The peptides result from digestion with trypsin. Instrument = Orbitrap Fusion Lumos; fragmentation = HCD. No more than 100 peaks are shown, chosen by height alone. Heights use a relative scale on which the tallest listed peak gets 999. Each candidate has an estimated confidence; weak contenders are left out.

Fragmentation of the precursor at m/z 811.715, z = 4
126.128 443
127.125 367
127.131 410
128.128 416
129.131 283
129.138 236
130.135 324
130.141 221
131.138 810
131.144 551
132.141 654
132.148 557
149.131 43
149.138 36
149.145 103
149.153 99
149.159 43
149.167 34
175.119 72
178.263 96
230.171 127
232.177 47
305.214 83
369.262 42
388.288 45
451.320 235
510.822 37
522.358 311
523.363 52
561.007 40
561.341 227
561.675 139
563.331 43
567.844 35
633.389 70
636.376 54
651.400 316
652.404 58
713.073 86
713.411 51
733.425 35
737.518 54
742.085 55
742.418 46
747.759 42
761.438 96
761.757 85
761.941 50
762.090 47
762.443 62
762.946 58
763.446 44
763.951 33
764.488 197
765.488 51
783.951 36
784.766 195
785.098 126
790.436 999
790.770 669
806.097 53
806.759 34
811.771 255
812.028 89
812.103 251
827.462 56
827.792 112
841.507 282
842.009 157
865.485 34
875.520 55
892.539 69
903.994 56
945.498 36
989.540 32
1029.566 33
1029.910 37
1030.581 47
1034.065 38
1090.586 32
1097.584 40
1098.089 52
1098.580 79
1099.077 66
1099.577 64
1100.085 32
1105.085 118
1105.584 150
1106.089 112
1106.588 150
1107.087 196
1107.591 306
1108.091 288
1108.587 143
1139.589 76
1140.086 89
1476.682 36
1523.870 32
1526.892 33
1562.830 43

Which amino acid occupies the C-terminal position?
Lysine, symbol K.

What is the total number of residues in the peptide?
A total of 18 residues.

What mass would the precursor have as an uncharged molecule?
First m/z − 1.00728, then × 4: 3242.831 Da.

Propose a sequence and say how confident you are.
[TMTpro]-K[TMTpro]GPENK[TMTpro]DPQTESQQLEAK[TMTpro] (prob. 99%)

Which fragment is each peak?
reporter 126.13
reporter 127.13
reporter 127.13
reporter 128.13
reporter 129.13
reporter 129.14
reporter 130.14
reporter 130.14
reporter 131.14
reporter 131.14
reporter 132.14
reporter 132.15
whole tag 305.21
b(1) 2+ 369.26
y(1) 451.32
b(4) 2+ 510.82
y(2) 522.36
y(2) iso1 523.36
b(7) 3+ 561.34
b(7) 3+ iso1 561.68
b(5) 2+ 567.84
y(3)-H2O 633.39
b(9) 3+ 636.38
y(3) 651.40
y(3) iso1 652.40
b(11) 3+ 713.07
b(11) 3+ iso1 713.41
b(1) 737.52
b(12) 3+ 742.09
b(12) 3+ iso1 742.42
y(4) 764.49
y(4) iso1 765.49
b(13) 3+ 784.77
b(13) 3+ iso1 785.10
b(14) 3+ 827.46
b(14) 3+ iso1 827.79
b(7) 2+ 841.51
b(7) 2+ iso1 842.01
y(5)-NH3 875.52
y(5) 892.54
y(11) 1562.83

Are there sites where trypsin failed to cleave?
Missed sites: 2, after K1 and K6.

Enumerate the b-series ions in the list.
b1, b4, b5, b7, b9, b11, b12, b13 and b14.

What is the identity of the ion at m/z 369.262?
The annotation at m/z 369.262 is b(1) 2+, which stands for the first residue (K), charge 2+.

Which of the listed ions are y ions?
y1, y2, y3, y4, y5 and y11.